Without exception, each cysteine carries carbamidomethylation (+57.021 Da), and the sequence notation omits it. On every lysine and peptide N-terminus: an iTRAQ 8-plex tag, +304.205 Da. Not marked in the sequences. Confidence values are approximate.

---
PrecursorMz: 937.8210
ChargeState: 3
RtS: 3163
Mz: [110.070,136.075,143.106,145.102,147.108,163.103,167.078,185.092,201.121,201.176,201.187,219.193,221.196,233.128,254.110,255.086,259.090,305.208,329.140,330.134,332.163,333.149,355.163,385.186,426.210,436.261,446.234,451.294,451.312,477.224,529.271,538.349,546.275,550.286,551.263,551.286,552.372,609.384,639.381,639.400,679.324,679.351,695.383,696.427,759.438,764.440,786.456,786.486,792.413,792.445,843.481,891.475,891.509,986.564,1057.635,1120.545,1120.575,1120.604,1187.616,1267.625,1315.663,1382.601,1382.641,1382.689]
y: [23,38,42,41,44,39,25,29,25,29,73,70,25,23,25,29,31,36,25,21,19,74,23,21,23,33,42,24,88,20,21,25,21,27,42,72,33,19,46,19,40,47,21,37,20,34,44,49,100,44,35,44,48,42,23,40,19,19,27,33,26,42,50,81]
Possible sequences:
* MDQLVNDFDPSSTASIFSTK [0.99]
Mods: only the fixed ones
Chemical formula: C109[13C]14H195N29[15N]2O41S
Theoretical neutral mass: 2810.4258 Da
Mass error: +5.5 ppm
Bonds covered: 14 of 19
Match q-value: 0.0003
Observed mass: 2810.441 Da
Residues whose order the peaks leave open: N6-D7, P10-T13, S15-I16
Peak assignments: 436.261 = b1, 451.312 = y1, 551.286 = b2, 552.372 = y2, 639.400 = y3, 679.351 = b3, 786.456 = y4, 792.413 = b4, 891.475 = b5, 986.564 = y6, 1057.635 = y7, 1120.575 = b7, 1267.625 = b8, 1382.641 = b9

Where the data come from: Species of origin: Arachis hypogaea. Sample conditions: run type: fraction series; material: shell; extract: high-pH reversed-phase peptide fraction; itraq channels: mixed treatment conditions. Protease for the digest: trypsin. The mass spectrometer used for acquisition was TripleTOF 5600.